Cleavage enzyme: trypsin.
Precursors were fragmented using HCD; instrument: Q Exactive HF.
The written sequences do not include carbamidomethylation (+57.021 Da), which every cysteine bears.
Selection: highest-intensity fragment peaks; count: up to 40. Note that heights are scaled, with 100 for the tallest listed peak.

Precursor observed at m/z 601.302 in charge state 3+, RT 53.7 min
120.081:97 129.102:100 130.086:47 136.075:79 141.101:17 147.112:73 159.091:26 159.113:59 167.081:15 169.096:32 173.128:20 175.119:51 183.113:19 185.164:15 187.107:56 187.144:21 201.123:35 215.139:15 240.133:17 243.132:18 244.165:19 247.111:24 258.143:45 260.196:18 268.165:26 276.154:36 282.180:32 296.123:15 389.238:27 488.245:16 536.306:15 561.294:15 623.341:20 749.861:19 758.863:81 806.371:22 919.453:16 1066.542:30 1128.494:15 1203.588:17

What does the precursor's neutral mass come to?
1800.884 Da; that is (m/z − 1.00728) times 3.

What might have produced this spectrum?
1) VSVPSEHSENLSFLEK (confidence 0.99)

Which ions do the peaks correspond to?
129.102 y1-18 | 120.081 immonium F | 758.863 y13^2 | 147.112 y1 | 159.113 a2 | 187.107 b2 | 130.086 y1-17 | 258.143 y2-18 | 276.154 y2 | 201.123 LS internal | 169.096 b2-18 | 1066.542 y9 | 389.238 y3 | 268.165 b3-18 | 173.128 LS-28 internal | 623.341 y5 | 183.113 LS-18 internal | 749.861 y13-18^2 | 243.132 LE internal | 1203.588 y10 | 536.306 y4 | 215.139 LE-28 internal

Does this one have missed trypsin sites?
No missed cleavages.

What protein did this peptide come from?
Protein TASOR 2 (Tasor2, Q5DTT3), residues 1470 to 1485.

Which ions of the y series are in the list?
y1, y2, y3, y4, y5, y9, y10 and y13.

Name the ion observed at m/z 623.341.
Identity of m/z 623.341: y5 - the last 5 residues (SFLEK), charge 1+.